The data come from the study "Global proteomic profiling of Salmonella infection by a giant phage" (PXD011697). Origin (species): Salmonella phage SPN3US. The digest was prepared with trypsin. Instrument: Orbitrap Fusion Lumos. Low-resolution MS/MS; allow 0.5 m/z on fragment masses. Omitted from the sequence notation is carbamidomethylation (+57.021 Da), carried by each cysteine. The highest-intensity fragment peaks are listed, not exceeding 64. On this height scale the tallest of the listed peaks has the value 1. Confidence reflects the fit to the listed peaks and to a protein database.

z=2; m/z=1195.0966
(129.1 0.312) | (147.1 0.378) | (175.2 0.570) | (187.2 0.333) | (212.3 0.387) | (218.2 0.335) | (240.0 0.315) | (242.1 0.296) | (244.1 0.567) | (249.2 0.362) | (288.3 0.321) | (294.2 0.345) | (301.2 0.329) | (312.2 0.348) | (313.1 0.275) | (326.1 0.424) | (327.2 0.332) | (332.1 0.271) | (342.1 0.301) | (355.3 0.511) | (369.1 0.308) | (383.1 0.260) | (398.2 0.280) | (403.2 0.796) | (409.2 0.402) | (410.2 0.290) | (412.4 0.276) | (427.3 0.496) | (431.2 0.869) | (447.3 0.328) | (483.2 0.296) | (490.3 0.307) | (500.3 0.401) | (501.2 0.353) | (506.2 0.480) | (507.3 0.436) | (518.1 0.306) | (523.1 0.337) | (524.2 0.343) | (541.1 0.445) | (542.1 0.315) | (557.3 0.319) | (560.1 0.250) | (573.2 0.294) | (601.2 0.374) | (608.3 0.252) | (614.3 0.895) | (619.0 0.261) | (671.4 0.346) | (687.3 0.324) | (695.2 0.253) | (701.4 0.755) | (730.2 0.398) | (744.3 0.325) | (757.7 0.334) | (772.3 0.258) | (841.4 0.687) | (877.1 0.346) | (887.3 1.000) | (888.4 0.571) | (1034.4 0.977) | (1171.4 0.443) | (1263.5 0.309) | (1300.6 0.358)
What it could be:
* (pyro)-QGYVSTEELVEHFSVSPQTIR - 90%
Modified residues: cyclisation to pyroglutamate on the N-terminus; Elemental formula: C106H161N27O36; Bond coverage: 12 of 20; Precursor neutral mass: 2388.179 Da
Marked peaks:
- y1, 175.2
- y2, 288.3
- b3, 332.1
- b4, 431.2
- b5, 518.1
- b6-18, 601.2
- y5, 614.3
- b6, 619.0
- y6, 701.4
- b7-18, 730.2
- y8, 887.3
- y8 isotope, 888.4
- y9, 1034.4
- y10, 1171.4
- y11, 1300.6